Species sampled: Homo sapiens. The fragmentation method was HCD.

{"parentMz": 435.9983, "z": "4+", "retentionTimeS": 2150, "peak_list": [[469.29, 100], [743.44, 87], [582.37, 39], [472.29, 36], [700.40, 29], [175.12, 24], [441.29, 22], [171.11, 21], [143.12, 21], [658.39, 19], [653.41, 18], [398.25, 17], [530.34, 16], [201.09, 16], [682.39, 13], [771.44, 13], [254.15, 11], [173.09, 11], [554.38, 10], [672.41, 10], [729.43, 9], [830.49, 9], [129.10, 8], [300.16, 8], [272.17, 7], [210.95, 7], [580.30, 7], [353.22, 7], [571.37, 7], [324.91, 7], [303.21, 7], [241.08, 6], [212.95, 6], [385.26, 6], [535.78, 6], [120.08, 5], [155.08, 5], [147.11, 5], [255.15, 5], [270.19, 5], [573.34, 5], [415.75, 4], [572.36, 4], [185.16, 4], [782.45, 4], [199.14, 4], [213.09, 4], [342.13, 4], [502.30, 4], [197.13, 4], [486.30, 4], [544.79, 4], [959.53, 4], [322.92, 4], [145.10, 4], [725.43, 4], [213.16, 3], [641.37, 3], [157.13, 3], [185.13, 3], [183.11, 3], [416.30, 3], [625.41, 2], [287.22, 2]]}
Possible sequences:
  RIQALAEETAQNLKR (very strong, 99%)
Mods: none
Elemental formula: C73H129N25O24
Theoretical neutral mass: 1739.9642 Da
Share of listed intensity explained: 44%
Backbone bonds with an ion: 13 of 14
From protein: Exocyst complex component 8 (EXOC8, Q8IYI6)
Protein positions: 47-61
Protein's organism: Homo sapiens
What each peak is: 175.12: y1 | 303.21: y2 | 416.30: y3 | 530.34: y4 | 658.39: y5 | 729.43: y6 | 830.49: y7 | 415.75: y7++ | 959.53: y8 | 544.79: y9++ | 580.30: y10++ | 270.19: b2 | 398.25: b3 | 469.29: b4 | 582.37: b5 | 653.41: b6 | 782.45: b7 | 641.37: y5-NH3 | 535.78: y9-H2O++ | 441.29: a4 | 554.38: a5 | 625.41: a6